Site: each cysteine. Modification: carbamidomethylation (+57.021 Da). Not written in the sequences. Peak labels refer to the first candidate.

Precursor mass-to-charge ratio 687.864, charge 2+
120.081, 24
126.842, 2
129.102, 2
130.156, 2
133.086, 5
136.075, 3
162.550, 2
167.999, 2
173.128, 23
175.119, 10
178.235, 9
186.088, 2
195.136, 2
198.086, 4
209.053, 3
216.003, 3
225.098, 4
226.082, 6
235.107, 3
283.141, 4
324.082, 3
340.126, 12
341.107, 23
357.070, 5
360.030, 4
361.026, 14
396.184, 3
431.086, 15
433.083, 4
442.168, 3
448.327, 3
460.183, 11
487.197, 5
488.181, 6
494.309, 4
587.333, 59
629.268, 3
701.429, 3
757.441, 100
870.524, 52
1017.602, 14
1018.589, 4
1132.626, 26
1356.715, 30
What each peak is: 120.081 immonium F | 175.119 y1 | 225.098 b2-H2O | 226.082 b2-NH3 | 340.126 b3-H2O | 341.107 b3-NH3 | 487.197 b4-H2O | 488.181 b4-NH3 | 587.333 y5 | 757.441 y7 | 870.524 y8 | 1017.602 y9 | 1132.626 y10
Top hit: QNDFLGLPMALR (confident)
Explained intensity: 65%; Cleavages seen: 6 of 11; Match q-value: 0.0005; Protein's organism: Trichoplusia ni; Measured neutral mass: 1373.713 Da

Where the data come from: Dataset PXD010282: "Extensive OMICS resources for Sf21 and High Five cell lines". Species in the dataset: Spodoptera frugiperda and Trichoplusia ni. Sample conditions: strain: High Five; material: cells; extract: tryptic peptides, high pH reversed-phase prefractionated; method: MaxQuant Andromeda peak list, HCD FTMS. The proteins had been digested by trypsin. Processing: isotope clusters collapsed and converted to charge 1; other peaks left as measured.